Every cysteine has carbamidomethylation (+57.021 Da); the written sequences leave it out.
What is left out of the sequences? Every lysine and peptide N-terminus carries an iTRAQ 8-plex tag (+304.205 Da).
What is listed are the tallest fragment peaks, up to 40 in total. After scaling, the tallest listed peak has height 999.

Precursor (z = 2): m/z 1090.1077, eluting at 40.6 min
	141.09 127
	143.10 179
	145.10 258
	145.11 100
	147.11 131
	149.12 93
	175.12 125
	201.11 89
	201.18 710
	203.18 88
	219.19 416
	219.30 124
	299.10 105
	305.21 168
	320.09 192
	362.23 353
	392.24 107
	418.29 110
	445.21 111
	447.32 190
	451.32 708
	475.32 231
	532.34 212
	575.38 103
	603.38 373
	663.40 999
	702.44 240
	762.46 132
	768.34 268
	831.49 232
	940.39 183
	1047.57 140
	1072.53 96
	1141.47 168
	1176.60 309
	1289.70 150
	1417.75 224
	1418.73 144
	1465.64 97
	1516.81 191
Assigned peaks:
451.32,y1+
663.40,y3+
762.46,y4+
362.23,b1+
475.32,b2+
532.34,b3+
603.38,b4+
702.44,b5+
831.49,b6+
1047.57,b8+
1176.60,b9+
1289.70,b10+
1417.75,b11+
1516.81,b12+
447.32,a2+
575.38,a4+
Peptide candidates: {"GLGAVESEEIQVPDK": 0.99}
Modifications: only the fixed ones; Chemical formula: C81[13C]14H159N23[15N]2O32; Calculated monoisotopic mass: 2178.1993 Da; Error: +0.7 ppm; Intensity explained: 53%; Cleavages seen: 12 of 14; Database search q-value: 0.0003; Protein match: Uncharacterized protein (C7M84_025431, A0A423TY65); Residues: 21-35; Species: Penaeus vannamei; Precursor neutral mass: 2178.201 Da; Order not shown by the fragments: S7-E8, P13-D14

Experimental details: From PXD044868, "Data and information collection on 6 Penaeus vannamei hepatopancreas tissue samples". Taxonomy: Penaeus vannamei. Sample conditions: material: hepatopancreas; treatment: white spot syndrome virus infection; time: 12 h post infection. Digest: trypsin. Data were collected on Q Exactive HF.